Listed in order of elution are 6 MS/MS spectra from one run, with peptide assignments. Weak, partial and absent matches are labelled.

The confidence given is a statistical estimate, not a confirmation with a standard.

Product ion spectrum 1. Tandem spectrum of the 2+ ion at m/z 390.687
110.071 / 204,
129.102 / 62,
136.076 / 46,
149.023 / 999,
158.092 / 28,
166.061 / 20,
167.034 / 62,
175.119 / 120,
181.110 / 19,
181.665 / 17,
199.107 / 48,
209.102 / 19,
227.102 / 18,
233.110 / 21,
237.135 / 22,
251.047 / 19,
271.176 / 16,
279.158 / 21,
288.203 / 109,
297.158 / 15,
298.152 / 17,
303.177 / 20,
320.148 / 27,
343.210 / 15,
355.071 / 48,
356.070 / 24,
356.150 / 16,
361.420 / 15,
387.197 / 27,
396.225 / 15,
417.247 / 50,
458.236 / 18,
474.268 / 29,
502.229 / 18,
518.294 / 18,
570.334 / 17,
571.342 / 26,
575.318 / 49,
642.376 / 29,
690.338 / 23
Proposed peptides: unassigned

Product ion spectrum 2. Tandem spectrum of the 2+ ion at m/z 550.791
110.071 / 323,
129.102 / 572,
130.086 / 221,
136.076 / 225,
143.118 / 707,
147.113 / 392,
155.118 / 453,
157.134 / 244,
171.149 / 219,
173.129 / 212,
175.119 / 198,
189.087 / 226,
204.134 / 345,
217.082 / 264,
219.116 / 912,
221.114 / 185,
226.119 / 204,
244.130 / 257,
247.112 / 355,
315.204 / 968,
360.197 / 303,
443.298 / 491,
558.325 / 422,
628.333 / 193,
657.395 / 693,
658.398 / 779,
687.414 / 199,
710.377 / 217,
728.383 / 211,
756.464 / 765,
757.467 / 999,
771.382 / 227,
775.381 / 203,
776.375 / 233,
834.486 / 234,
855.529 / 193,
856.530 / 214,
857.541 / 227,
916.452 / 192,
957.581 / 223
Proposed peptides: no peptide assigned
A peptide near this m/z would explain some peaks: M(+15.99)VLTTETVVVDKPAK, charge 3, m/z 549.64; its peaks: y1 147.113, b2 247.112, y3 315.204, b3 360.197, y4 443.298, y5 558.325, y6 657.395, y7 756.464, y8 855.529

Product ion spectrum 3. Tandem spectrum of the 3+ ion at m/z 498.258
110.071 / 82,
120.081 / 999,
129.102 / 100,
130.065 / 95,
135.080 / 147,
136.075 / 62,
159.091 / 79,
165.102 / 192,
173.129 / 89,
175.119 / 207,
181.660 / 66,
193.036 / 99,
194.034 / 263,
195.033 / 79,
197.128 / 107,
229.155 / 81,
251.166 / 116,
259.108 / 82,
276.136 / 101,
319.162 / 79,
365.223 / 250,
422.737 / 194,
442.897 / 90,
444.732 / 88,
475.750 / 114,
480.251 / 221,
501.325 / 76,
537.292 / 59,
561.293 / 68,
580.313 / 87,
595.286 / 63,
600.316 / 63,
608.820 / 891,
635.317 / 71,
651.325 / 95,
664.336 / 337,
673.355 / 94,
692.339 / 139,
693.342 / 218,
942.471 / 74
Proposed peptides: none found

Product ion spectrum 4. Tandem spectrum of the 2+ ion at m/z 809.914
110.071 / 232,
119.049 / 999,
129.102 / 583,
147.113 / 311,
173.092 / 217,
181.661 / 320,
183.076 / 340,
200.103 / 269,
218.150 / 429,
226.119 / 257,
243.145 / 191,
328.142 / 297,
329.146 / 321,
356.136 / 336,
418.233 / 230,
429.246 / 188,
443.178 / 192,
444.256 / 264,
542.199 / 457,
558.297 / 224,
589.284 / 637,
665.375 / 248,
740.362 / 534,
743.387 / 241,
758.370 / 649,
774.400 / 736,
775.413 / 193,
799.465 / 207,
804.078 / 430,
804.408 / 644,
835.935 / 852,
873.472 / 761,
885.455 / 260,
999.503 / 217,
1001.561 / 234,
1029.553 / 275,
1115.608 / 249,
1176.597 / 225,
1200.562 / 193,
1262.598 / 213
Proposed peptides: no confident match
A peptide near this m/z would explain some peaks: EAEGGSKVPEDTLNKVDAAVAEAK, charge 3, m/z 810.08; its peaks: y1 147.113, y2 218.150, y4 418.233, b8 758.370, y8 774.400, y9 873.472, y10 1001.561, y11 1115.608

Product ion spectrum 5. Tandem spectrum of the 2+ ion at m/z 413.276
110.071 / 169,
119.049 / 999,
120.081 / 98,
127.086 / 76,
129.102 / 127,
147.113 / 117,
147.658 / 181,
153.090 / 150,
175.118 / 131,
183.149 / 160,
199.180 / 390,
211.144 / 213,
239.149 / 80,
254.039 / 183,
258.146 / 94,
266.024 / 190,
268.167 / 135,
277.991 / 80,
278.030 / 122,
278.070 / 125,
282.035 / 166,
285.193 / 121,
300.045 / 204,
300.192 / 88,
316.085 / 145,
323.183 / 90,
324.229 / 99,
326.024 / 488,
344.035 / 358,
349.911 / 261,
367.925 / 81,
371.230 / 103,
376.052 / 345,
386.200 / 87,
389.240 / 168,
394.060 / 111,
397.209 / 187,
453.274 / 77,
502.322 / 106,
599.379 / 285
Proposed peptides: unidentified

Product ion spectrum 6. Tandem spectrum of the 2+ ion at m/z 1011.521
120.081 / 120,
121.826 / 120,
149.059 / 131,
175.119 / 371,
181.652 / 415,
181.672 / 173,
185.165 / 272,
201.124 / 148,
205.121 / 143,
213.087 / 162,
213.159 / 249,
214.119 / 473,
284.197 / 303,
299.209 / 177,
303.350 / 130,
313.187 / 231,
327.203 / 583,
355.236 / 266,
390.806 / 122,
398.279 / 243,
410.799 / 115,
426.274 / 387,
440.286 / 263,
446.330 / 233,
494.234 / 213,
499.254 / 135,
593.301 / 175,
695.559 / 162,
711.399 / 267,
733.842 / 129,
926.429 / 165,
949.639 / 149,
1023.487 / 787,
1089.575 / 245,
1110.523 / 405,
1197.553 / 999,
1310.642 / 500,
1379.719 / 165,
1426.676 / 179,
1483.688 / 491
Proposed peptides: no peptide assigned

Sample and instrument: This one is from Mycobacterium tuberculosis H37Rv. Protease: trypsin. Measurements were performed with Orbitrap Eclipse as the instrument.